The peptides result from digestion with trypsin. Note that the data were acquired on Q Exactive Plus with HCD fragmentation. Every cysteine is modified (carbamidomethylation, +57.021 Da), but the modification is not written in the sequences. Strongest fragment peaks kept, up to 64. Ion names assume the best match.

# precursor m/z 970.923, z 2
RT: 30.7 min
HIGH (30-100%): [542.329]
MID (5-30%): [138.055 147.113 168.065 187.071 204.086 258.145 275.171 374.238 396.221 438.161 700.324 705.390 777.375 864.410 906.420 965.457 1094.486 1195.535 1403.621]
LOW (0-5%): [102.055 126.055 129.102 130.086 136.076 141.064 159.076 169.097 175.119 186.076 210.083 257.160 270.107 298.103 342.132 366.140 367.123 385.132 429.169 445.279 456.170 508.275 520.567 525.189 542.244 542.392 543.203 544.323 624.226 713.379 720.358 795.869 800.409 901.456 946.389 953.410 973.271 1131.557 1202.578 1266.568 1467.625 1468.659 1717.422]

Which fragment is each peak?
965.457: y9 | 864.410: y8 | 777.375: y7 | 906.420: y18++ | 1195.535: y11 | 1094.486: y10 | 187.071: b2 | 147.113: y1 | 1266.568: y12 | 901.456: y9-CH4SO | 720.358: y6 | 1202.578: y12-CH4SO | 508.275: y4 | 159.076: a2 | 800.409: y8-CH4SO | 270.107: GPD internal | 298.103: b3-H2O | 385.132: b4-H2O | 456.170: b5-H2O | 543.203: b6-H2O | 713.379: y7-CH4SO | 129.102: y1-H2O | 102.055: a1 | 130.086: y1-NH3

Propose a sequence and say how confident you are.
* EGESASNATETSGPDM(ox)TIK: almost certain, 99%

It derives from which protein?
PALM2-AKAP2 fusion protein (PALM2AKAP2, Q9Y2D5), residues 176 to 194.

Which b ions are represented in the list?
b2.

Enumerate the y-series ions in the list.
y1, y4, y6, y7, y8, y9, y10, y11, y12 and y18.

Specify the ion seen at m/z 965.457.
The peak at m/z 965.457 is assigned to y9, which represents the last 9 residues (TSGPDMTIK), charge 1+.